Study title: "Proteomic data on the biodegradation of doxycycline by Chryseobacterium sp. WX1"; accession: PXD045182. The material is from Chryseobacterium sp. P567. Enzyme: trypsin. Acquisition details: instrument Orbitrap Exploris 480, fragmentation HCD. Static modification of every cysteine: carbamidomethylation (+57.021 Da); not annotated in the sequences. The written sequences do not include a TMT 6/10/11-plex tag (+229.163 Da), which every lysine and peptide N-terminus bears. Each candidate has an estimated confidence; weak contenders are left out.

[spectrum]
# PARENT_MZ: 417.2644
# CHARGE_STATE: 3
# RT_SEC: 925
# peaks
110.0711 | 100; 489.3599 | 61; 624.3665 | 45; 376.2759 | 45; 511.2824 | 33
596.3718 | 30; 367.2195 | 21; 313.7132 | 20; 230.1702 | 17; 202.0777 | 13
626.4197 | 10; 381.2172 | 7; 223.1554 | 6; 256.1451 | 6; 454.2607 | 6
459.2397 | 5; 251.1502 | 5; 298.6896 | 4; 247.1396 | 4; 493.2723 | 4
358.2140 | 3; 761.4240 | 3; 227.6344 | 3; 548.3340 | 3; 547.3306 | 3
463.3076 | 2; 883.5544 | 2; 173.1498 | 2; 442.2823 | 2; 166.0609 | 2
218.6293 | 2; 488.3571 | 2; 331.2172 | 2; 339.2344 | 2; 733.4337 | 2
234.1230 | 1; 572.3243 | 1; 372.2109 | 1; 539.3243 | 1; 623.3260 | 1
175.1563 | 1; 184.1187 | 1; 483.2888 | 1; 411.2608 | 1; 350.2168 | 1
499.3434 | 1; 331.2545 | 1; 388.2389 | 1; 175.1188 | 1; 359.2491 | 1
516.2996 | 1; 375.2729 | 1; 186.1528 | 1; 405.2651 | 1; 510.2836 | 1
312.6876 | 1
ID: HSGLHLK
ID confidence: confident, 98%
Modified residues: only the fixed ones
Formula: C51[13C]8H98N14[15N]2O13
Precursor error: +0.4 ppm
Cleavages seen: 6 of 6
Observed mass: 1248.771 Da
Assigned peaks: 110.0711 -> immonium H, 489.3599 -> y2, 624.3665 -> b4, 376.2759 -> y1, 511.2824 -> b3, 596.3718 -> a4, 313.7132 -> y3++, 230.1702 -> intact tag, 626.4197 -> y3, 381.2172 -> b5++, 223.1554 -> int(LH-CO), 256.1451 -> b3++, 454.2607 -> b2, 251.1502 -> int(LH), 247.1396 -> b3-H2O++, 493.2723 -> b3-H2O, 761.4240 -> b5, 227.6344 -> b2++, 883.5544 -> y6, 442.2823 -> y6++, 218.6293 -> b2-H2O++, 339.2344 -> a1, 733.4337 -> a5, 372.2109 -> b5-H2O++, 184.1187 -> b1++, 483.2888 -> a3, 411.2608 -> precursor-H2O+++, 359.2491 -> y1-NH3, 312.6876 -> b4++